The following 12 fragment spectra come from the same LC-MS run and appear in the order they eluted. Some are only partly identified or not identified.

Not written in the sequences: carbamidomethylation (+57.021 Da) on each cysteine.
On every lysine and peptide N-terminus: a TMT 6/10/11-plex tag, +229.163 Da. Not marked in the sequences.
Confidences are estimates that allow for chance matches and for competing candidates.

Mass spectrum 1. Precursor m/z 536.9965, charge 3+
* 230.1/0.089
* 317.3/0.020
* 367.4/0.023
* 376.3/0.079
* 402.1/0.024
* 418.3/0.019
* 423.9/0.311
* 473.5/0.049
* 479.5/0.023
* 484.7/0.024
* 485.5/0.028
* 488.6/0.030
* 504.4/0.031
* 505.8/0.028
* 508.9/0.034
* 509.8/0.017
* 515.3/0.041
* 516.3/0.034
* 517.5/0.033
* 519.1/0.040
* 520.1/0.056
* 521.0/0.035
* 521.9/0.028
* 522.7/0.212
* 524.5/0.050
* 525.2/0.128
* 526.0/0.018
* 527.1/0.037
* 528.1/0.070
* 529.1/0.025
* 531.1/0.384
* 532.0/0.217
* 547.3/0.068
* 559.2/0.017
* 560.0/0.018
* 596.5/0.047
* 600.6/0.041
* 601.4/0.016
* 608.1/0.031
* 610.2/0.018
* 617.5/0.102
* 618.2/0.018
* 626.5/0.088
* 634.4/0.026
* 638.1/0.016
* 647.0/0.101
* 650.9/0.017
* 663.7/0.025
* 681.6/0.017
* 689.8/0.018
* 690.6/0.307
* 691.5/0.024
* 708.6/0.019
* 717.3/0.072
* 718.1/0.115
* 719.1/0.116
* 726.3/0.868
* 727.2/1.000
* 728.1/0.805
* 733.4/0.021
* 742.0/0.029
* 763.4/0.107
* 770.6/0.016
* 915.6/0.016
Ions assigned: 531.1 p-H2O³⁺; 423.9 y3²⁺; 763.4 b5; 617.5 b7²⁺; 647.0 y7²⁺; 376.3 y1; 547.3 b3; 596.5 y6²⁺; 488.6 y4²⁺; 634.4 b4; 317.3 b1
Peptide call: STESELKK (prob. 99%)

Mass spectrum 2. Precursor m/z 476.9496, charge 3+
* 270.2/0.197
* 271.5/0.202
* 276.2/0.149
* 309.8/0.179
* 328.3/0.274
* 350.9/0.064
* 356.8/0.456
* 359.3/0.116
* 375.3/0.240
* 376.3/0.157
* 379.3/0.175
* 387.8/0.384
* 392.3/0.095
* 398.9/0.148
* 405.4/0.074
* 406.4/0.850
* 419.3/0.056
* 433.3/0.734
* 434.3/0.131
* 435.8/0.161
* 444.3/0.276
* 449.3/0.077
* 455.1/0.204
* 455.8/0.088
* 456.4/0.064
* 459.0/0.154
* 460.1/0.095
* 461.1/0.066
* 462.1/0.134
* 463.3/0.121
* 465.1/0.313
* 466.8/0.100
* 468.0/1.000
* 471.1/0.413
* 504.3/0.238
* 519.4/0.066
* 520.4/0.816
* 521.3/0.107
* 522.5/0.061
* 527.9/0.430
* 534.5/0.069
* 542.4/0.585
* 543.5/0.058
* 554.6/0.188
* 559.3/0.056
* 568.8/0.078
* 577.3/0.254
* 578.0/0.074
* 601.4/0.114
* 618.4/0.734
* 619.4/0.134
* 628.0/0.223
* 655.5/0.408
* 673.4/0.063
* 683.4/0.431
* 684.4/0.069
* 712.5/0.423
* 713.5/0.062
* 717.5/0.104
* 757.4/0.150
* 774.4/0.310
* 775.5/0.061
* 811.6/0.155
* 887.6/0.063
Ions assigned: 406.4 b6²⁺; 618.4 y5; 542.4 b3; 356.8 b5²⁺; 527.9 b8²⁺; 712.5 b5; 471.1 p-H2O³⁺; 655.5 b4; 387.8 y7²⁺; 774.4 y7; 444.3 y8²⁺; 577.3 b9²⁺; 375.3 y3; 504.3 y4; 628.0 b10²⁺; 309.8 y5²⁺; 811.6 b6; 757.4 y7-NH3; 276.2 y2; 619.4 y5 isotope; 359.3 y6²⁺; 601.4 y5-NH3; 717.5 y6; 887.6 y8; 713.5 b5 isotope; 775.5 y7 isotope; 543.5 b3 isotope
Peptide call: QLAIGVNEVTR (prob. 99%)

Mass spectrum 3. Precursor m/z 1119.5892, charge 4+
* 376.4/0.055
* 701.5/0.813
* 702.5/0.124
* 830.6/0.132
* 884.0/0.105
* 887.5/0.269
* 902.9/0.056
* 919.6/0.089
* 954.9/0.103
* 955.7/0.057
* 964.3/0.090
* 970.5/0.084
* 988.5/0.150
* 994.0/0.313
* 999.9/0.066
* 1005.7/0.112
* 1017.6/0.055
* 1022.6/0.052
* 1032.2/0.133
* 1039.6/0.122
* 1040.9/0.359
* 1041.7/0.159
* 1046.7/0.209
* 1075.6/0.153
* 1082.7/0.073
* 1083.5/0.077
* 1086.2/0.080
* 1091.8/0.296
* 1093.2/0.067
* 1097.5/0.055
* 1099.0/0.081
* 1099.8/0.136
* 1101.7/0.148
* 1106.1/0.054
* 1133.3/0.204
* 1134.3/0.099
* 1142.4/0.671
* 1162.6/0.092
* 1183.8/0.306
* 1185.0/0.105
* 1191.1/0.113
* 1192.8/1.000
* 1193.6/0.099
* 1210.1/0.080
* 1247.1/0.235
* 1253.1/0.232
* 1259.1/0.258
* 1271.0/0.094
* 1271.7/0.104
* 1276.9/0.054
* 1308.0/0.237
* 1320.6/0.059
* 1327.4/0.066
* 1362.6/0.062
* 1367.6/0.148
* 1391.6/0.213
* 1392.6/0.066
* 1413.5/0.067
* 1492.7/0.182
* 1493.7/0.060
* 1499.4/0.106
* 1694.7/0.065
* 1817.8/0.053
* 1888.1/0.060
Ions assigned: 1192.8 b20²⁺; 701.5 y4; 1142.4 b19²⁺; 1040.9 b17²⁺; 1183.8 b20-H2O²⁺; 1091.8 b18²⁺; 887.5 y6; 1391.6 y12; 1046.7 y20²⁺; 1075.6 y8; 988.5 y7; 830.6 y5; 702.5 y4 isotope; 1005.7 b16²⁺; 1499.4 b27²⁺; 884.0 b13²⁺; 954.9 b15²⁺; 1162.6 y9; 919.6 b14²⁺; 970.5 y7-H2O; 1413.5 b25²⁺; 1392.6 y12 isotope; 1327.4 b23²⁺; 1888.1 b36²⁺; 1320.6 y11; 1097.5 y21²⁺; 376.4 y1; 1276.9 b22²⁺
Peptide call: VCEVGPKEPAAAVAATATTTPATATTASASASSTGEPEVK (prob. 99%)

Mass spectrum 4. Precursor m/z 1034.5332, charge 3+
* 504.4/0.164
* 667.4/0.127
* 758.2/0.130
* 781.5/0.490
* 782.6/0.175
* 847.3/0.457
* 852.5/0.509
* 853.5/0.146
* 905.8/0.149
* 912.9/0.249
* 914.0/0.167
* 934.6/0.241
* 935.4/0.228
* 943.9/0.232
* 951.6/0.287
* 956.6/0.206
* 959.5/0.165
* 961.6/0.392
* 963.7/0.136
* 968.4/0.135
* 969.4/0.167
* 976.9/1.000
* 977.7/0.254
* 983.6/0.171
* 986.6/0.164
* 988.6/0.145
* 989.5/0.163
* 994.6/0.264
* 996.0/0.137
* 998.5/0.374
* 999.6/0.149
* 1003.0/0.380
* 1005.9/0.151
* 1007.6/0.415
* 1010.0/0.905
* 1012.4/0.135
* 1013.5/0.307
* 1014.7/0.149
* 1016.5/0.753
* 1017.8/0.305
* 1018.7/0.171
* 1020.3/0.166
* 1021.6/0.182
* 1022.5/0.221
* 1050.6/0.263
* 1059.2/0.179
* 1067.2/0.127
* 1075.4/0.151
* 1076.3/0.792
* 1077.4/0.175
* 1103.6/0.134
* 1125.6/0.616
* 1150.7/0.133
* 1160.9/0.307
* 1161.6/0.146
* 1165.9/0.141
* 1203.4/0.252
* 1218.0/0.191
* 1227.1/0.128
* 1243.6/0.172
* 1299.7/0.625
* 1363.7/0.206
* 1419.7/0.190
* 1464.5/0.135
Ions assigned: 976.9 b16²⁺; 1076.3 b18²⁺; 1299.7 b22²⁺; 1125.6 b19²⁺; 852.5 y5; 781.5 y4; 961.6 b8; 1160.9 b20²⁺; 1013.5 y15²⁺; 951.6 y6; 1050.6 y7; 934.6 y6-NH3; 1363.7 b23²⁺; 1218.0 b21²⁺; 1419.7 b12; 782.6 y4 isotope; 504.4 y2; 853.5 y5 isotope; 667.4 y3; 1067.2 b18-H2O²⁺
Peptide call: SGGDQTSVDPM(ox)VLEQYVVVANYQK (prob. 90%)

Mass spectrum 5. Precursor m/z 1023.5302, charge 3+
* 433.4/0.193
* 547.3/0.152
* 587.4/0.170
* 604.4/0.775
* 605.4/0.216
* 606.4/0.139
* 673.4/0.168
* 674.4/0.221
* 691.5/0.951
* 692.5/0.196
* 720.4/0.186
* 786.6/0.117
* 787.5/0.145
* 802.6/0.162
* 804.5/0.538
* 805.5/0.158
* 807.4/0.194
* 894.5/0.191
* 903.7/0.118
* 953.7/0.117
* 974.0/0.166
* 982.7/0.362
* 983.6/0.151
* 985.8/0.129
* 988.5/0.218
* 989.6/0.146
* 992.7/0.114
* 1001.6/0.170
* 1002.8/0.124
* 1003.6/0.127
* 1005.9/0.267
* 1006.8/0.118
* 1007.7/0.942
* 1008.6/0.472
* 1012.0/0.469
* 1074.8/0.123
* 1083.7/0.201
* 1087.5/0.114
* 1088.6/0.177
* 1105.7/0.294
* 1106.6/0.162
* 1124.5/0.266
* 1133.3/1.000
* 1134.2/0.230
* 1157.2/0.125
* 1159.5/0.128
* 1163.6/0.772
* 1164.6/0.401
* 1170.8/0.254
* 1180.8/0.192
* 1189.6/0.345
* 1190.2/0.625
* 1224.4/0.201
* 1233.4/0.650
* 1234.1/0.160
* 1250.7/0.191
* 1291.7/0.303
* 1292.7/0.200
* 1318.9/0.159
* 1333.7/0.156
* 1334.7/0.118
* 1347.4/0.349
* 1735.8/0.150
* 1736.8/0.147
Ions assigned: 1133.3 b19²⁺; 691.5 y5; 1007.7 b7; 604.4 y4; 1163.6 b9; 1233.4 b21²⁺; 804.5 y6; 1008.6 b7 isotope; 1164.6 b9 isotope; 982.7 b16²⁺; 1347.4 b24²⁺; 1189.6 b20²⁺; 1291.7 b10; 1105.7 y9; 674.4 y5-NH3; 605.4 y4 isotope; 1224.4 b21-H2O²⁺; 1083.7 b18²⁺; 1292.7 b10 isotope; 807.4 b5; 433.4 y2; 1180.8 b20-H2O²⁺; 894.5 b6; 720.4 b4; 1088.6 y19²⁺ or y9-NH3; 587.4 y4-NH3; 1001.6 y8-NH3; 673.4 y5-H2O; 1106.6 y9 isotope; 1318.9 b23²⁺; 805.5 y6 isotope; 1333.7 y11; 547.3 y3; 1735.8 b14; 1736.8 b14 isotope; 787.5 y6-NH3; 1074.8 b18-H2O²⁺; 903.7 y7; 1334.7 y11 isotope; 786.6 y6-H2O; 953.7 y16²⁺
Peptide call: NVYNSSIGVQSDEIDLSDVLSGNGK (prob. 99%)

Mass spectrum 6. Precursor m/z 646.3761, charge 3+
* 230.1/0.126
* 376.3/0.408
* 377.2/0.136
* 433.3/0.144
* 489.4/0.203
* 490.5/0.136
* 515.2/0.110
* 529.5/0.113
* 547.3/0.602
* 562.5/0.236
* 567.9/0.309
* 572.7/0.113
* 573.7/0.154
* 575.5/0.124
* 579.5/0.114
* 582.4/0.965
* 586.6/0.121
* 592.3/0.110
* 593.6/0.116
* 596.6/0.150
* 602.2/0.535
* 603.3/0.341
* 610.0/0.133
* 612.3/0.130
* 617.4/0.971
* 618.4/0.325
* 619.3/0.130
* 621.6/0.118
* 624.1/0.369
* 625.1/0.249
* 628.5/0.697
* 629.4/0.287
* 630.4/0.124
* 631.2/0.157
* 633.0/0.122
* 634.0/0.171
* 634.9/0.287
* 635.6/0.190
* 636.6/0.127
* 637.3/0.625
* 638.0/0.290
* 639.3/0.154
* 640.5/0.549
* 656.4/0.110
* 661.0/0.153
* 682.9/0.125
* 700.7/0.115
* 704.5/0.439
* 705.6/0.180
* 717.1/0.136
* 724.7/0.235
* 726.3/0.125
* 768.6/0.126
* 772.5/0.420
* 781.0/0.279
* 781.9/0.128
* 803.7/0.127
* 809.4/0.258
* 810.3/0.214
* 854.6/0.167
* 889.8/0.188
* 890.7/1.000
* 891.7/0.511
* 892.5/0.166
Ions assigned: 547.3 y7²⁺; 640.5 p-H2O³⁺; 602.2 y3 or b3; 772.5 b12-H2O²⁺; 376.3 y1; 724.7 b11²⁺ or y11²⁺; 377.2 y1 isotope; 575.5 y8²⁺; 633.0 y9²⁺
Peptide call: MQLADGIFETLIK (prob. 65%)

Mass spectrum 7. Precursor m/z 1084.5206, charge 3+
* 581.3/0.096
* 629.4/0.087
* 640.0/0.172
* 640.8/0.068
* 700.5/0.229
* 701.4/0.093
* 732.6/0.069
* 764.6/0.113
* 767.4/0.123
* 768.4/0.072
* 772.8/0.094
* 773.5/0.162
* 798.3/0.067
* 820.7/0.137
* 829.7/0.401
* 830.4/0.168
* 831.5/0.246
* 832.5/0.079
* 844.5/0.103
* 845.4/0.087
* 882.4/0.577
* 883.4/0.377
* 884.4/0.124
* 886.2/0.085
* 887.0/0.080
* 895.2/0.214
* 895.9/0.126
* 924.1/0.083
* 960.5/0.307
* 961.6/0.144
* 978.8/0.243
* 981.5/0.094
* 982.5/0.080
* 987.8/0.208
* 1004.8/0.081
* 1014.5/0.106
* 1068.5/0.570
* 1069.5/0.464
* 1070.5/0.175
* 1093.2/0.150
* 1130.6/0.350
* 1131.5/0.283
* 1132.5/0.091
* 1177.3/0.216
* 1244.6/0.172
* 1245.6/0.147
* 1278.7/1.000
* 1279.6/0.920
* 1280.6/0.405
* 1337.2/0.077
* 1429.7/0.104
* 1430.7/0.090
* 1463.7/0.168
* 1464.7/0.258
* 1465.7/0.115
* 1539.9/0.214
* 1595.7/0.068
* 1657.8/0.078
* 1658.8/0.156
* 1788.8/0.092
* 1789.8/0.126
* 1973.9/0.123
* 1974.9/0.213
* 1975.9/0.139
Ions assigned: 1278.7 y10; 1279.6 y10 isotope; 882.4 y6; 1068.5 y8; 1069.5 y8 isotope; 829.7 b14²⁺; 883.4 y6 isotope; 1130.6 b9; 960.5 b7; 1131.5 b9 isotope; 831.5 b6; 700.5 b5; 895.2 b15²⁺; 987.8 b17²⁺; 1244.6 b10; 640.0 y10²⁺; 1463.7 y12; 1245.6 b10 isotope; 961.6 b7 isotope; 1789.8 b15 isotope; 1973.9 b17; 767.4 y5; 1429.7 b12; 581.3 y4; 772.8 b13²⁺; 981.5 y7; 701.4 b5 isotope; 1788.8 b15; 1430.7 b12 isotope; 629.4 b4; 886.2 b15-H2O²⁺; 1004.8 y17²⁺; 832.5 b6 isotope; 1657.8 b14; 768.4 y5 isotope; 732.6 y12²⁺; 798.3 y13²⁺
Peptide call: EAQAAMEGLNGQDLMGQPISVDWCFVR (prob. 99%)

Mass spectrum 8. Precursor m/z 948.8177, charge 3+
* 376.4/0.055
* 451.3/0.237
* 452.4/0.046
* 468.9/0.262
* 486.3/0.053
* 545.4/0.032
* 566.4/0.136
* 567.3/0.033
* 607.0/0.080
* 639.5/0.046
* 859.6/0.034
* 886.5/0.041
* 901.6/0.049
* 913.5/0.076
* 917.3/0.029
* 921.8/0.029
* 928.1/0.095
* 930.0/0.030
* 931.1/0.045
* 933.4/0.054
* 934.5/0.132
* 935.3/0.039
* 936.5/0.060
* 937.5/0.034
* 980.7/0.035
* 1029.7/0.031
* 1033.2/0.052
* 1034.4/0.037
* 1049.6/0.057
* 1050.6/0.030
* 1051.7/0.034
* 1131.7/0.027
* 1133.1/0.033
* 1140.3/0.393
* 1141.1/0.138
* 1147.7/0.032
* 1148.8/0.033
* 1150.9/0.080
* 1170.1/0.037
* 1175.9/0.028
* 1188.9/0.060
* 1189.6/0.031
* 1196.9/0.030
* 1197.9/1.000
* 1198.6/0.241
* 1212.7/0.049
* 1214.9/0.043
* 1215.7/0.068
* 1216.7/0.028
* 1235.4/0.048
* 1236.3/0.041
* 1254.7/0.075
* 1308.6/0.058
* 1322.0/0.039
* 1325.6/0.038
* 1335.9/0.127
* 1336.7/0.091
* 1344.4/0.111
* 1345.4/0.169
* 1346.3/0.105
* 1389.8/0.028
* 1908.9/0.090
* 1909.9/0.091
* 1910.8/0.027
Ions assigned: 1197.9 b19²⁺; 1140.3 b18²⁺; 468.9 y7²⁺; 451.3 y3; 566.4 y4; 1335.9 b21²⁺; 1908.9 b15; 607.0 b9²⁺; 1150.9 y19²⁺; 936.5 y7; 1308.6 b10-NH3; 1049.6 b8; 1033.2 b16²⁺; 1212.7 b9; 639.5 y10²⁺; 452.4 y3 isotope; 1325.6 b10; 937.5 y7 isotope; 1051.7 y8; 567.3 y4 isotope; 545.4 b3; 1050.6 b8 isotope
Peptide call: GEESTTTNYLIELIDRVDDIYR (prob. 99%)

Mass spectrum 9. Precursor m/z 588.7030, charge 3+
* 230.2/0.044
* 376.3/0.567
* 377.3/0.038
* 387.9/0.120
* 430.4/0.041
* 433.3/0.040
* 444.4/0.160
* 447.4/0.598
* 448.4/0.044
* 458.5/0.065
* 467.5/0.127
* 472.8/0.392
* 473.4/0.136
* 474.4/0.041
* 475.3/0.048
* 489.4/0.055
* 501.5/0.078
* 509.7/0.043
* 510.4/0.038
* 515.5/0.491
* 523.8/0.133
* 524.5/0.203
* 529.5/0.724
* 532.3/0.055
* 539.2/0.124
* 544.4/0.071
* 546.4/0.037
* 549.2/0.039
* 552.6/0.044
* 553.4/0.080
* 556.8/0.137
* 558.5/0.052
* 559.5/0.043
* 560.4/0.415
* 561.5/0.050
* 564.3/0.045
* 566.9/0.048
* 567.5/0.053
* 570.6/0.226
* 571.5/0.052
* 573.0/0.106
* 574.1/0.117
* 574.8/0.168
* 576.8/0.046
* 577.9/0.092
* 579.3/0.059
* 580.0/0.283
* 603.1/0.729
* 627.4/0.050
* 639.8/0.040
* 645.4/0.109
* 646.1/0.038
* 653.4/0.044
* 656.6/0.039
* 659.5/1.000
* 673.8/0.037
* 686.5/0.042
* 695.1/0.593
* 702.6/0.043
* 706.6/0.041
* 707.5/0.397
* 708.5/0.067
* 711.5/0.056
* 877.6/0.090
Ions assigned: 659.5 b9²⁺; 603.1 b8²⁺; 529.5 b7²⁺; 447.4 y2; 695.1 b10²⁺; 376.3 y1; 560.4 y3; 707.5 y4; 472.8 b6²⁺; 444.4 b5²⁺; 387.9 b4²⁺; 877.6 y6; 708.5 y4 isotope; 711.5 y10²⁺; 627.4 b3; 561.5 y3 isotope; 448.4 y2 isotope; 377.3 y1 isotope
Peptide call: LFHFLGIFLAK (prob. 99%)

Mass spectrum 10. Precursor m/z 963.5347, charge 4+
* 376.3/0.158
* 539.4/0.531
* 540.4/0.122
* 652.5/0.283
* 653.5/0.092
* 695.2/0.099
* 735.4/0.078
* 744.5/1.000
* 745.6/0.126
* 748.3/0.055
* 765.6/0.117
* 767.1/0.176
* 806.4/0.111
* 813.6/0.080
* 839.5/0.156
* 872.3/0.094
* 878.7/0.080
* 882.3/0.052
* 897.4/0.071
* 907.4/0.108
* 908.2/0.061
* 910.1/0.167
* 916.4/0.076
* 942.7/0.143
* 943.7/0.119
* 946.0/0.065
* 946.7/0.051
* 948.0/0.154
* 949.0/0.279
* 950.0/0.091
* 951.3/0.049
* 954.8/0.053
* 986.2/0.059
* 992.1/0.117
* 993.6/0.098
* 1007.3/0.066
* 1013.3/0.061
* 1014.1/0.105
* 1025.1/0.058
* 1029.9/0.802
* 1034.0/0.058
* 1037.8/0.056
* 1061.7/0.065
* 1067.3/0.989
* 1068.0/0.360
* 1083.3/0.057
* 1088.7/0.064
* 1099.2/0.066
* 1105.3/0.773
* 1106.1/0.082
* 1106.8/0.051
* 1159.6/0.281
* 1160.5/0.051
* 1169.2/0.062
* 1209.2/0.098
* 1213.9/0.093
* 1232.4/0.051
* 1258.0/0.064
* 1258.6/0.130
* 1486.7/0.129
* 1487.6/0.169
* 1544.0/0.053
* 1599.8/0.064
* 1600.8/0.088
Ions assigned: 744.5 b11²⁺; 539.4 y2; 652.5 y3; 1487.6 b26²⁺; 376.3 y1; 1258.6 b22²⁺; 540.4 y2 isotope; 765.6 y4; 907.4 b15²⁺; 695.2 b10²⁺; 993.6 b17²⁺; 872.3 b14²⁺; 653.5 y3 isotope; 1600.8 b28²⁺; 878.7 y5; 1088.7 y7-H2O; 1544.0 b27²⁺; 1106.8 y7; 1232.4 y21²⁺
Peptide call: KAEEGGEGATVPSAAATTTEVVTEVELLLYK (prob. 99%)

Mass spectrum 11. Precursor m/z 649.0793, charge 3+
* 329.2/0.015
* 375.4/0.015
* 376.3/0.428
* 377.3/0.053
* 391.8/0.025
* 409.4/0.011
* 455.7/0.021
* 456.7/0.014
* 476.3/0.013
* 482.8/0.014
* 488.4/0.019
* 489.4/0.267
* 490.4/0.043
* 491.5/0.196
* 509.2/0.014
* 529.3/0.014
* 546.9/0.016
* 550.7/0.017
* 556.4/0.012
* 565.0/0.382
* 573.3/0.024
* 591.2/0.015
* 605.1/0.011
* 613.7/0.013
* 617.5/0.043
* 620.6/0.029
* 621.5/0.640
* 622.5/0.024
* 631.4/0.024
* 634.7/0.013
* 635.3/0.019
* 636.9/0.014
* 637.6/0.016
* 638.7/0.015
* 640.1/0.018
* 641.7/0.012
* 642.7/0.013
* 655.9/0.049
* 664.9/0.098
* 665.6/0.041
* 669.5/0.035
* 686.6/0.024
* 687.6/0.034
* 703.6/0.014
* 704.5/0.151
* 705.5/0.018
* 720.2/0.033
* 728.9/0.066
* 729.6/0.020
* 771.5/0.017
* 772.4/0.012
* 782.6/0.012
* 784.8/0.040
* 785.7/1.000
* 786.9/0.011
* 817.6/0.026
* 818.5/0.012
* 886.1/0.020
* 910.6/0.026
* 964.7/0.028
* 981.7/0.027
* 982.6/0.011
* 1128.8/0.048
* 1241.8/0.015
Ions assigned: 785.7 b12²⁺; 621.5 b9²⁺; 376.3 y1; 565.0 b8²⁺; 489.4 y2; 491.5 b7²⁺; 704.5 y4; 664.9 b10²⁺; 377.3 y1 isotope; 655.9 b10-H2O²⁺; 1128.8 b8; 490.4 y2 isotope; 617.5 y3; 669.5 b4; 720.2 b11-H2O²⁺; 964.7 y6; 981.7 b7; 910.6 b6; 817.6 y5; 705.5 y4 isotope; 818.5 y5 isotope; 982.6 b7 isotope
Peptide call: INVLLQAFISQLK (prob. 99%)

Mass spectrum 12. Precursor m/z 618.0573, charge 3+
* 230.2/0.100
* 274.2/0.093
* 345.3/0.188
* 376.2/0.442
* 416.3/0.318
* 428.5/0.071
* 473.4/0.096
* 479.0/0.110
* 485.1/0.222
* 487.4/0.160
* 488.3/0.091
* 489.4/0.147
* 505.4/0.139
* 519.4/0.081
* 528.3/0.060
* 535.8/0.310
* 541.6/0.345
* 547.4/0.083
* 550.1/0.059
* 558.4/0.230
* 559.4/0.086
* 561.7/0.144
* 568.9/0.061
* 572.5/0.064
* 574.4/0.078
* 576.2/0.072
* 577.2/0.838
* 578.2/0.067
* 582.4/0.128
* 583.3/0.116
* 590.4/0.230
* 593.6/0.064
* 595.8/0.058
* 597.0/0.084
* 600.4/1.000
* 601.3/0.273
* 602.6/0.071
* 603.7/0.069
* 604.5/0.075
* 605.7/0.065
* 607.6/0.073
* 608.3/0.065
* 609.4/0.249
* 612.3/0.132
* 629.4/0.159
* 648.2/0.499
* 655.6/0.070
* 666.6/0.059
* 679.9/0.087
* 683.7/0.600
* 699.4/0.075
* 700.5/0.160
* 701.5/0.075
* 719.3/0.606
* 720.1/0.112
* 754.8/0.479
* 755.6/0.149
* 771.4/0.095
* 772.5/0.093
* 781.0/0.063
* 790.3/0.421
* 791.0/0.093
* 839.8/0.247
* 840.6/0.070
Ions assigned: 577.2 b10²⁺; 719.3 b14²⁺; 683.7 b13²⁺; 648.2 b12²⁺; 754.8 b15²⁺; 790.3 b16²⁺; 541.6 b9²⁺; 416.3 y4; 839.8 b17²⁺; 558.4 y6; 345.3 y3; 487.4 y5; 700.5 y8; 629.4 y7; 473.4 a3; 771.4 y9; 274.2 y2; 559.4 y6 isotope; 701.5 y8 isotope
Peptide call: SLALLGALLAAAAAAAVR (prob. 90%)

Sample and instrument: Sample: Homo sapiens. Protein cleavage by trypsin. Fragmentation by CID; spectra measured on Orbitrap Fusion Lumos. MS2 resolution: low (0.5 m/z tolerance).